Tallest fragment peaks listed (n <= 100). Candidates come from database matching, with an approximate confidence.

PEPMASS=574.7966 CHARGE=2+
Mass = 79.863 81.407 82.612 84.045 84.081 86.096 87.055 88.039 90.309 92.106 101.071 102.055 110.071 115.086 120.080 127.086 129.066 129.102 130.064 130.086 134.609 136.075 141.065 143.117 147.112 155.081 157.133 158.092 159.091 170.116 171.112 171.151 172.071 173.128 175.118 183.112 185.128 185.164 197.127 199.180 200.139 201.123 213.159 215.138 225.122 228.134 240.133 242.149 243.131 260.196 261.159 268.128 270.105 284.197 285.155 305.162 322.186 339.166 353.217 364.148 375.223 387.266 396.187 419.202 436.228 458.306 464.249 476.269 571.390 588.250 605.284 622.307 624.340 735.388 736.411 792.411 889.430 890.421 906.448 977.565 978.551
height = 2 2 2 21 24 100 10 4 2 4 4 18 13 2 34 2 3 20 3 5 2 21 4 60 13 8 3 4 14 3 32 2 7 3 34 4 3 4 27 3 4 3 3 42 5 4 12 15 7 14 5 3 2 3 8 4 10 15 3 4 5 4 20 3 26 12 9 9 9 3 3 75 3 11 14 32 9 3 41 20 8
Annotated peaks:
m/z 84.05: immonium E-18
m/z 86.10: immonium L/I
m/z 87.06: immonium N
m/z 102.06: a1
m/z 120.08: immonium F
m/z 143.12: int GL-28
m/z 158.09: y1-17
m/z 159.09: immonium W
m/z 171.11: int GL
m/z 172.07: int NG
m/z 175.12: y1
m/z 200.14: int LN-28
m/z 215.14: a2
m/z 225.12: b2-18
m/z 228.13: int LN
m/z 243.13: b2
m/z 285.16: int LNG
m/z 305.16: y2-17
m/z 322.19: y2
m/z 339.17: b3-18
m/z 396.19: b4-18
m/z 419.20: y3-17
m/z 436.23: y3
m/z 605.28: y4-17
m/z 622.31: y4
m/z 735.39: y5
m/z 792.41: y6
m/z 889.43: y7-17
m/z 906.45: y7
Ranked matches:
1. ELNGLWNFR 0.99
Chemical formula: C53H77N15O14
Mass error: +1.0 ppm
Explained intensity: 65%
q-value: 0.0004
Observed mass: 1147.579 Da
Order not shown by the fragments: E1-L2

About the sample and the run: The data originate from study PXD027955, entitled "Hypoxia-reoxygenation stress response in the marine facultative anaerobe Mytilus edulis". Sample origin: Mytilus edulis. Digestive gland mitochondria; Pro-Q Diamond phosphoprotein enrichment; short SDS-PAGE, in-gel reduction, alkylation, trypsin digestion, StageTip cleanup; nano-LC reversed phase ESI-MS/MS on Q Exactive Plus, label-free. Digestion of the proteins employed trypsin.